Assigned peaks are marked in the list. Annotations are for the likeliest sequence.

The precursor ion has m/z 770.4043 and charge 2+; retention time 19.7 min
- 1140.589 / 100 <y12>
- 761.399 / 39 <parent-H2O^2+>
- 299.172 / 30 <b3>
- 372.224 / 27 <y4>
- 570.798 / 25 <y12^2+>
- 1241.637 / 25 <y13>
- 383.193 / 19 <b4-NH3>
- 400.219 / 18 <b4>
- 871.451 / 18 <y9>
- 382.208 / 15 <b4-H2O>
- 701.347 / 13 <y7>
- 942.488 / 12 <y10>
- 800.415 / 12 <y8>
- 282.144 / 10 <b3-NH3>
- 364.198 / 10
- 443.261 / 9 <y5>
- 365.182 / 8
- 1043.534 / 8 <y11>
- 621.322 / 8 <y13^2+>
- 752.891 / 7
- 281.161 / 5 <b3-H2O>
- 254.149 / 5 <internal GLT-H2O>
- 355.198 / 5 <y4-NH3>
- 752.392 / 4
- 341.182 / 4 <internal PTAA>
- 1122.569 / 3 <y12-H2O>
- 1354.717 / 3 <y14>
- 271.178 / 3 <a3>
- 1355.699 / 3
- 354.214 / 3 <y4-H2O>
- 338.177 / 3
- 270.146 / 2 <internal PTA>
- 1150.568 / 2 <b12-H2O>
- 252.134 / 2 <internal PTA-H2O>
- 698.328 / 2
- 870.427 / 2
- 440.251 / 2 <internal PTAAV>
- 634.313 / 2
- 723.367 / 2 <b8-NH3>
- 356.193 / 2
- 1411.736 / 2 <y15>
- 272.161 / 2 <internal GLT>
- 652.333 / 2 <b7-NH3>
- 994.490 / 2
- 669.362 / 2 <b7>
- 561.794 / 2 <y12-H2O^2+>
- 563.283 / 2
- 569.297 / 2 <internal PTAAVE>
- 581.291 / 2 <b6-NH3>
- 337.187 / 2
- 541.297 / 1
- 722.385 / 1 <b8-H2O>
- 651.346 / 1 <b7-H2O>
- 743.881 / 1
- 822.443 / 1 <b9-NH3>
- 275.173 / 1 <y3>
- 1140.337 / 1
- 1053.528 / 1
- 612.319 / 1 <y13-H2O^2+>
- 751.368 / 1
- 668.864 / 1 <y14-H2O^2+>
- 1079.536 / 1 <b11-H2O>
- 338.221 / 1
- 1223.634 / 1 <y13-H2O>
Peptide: QGLTPTAAVEEAPGAK
Match confidence: secure
Could also be: -
Modified residues: none
Elemental formula: C66H110N18O24
Calculated mass: 1538.7940 Da
Precursor mass error: +0.0 ppm
Backbone bonds with an ion: 12 of 15
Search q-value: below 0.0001
Protein match: RNA methyltransferase, TrmH family (MXAN_2082, Q1DAL2)
Residues: 161-176
Species: Myxococcus xanthus
Order not shown by the fragments: G14-K16

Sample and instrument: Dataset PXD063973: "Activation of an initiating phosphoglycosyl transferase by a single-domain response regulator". In terms of species, the sample is from Myxococcus xanthus DK 1622. Sample details: strain: DK1622 background; material: cells. The digesting enzyme was trypsin. The mass spectrometer used was Orbitrap Exploris 480, with HCD as the fragmentation method.